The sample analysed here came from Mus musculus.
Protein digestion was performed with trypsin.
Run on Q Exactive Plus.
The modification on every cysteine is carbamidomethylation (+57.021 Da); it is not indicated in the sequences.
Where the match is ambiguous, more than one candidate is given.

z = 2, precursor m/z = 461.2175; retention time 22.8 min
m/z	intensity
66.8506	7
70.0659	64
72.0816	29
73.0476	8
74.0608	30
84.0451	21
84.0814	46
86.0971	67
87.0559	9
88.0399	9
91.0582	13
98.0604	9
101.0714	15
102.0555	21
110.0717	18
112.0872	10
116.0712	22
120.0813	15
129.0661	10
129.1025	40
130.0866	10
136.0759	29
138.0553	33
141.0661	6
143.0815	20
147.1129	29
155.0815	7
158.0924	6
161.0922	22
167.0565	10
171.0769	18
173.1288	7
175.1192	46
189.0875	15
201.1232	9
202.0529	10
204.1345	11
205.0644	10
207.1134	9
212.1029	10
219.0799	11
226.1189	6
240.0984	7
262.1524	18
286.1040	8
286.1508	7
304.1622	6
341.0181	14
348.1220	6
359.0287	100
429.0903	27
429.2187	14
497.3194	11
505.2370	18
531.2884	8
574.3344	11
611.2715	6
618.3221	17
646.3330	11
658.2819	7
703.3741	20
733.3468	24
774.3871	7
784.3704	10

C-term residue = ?
R = arginine.

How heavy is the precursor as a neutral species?
Computed: 920.420 Da. Method: (m/z − 1.00728) × 2.

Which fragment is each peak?
175.12 y1 +R, 262.15 y2 +S, 505.24 y4 +NE, 618.32 y5 +L, 733.35 y6 +D, 189.09 b2 +ST, 158.09 y1-17, 171.08 b2-18, 286.10 b3-18, 161.09 a2, 74.06 immonium T, 84.05 immonium E-18, 86.10 immonium L/I, 87.06 immonium N, 88.04 immonium D, 102.06 immonium E, 112.09 immonium R-17

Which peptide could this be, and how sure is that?
STDLNESR - confident

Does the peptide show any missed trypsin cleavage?
None present.

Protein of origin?
Patatin-like phospholipase domain-containing protein 6 (Pnpla6, Q3TRM4), residues 1252 to 1259.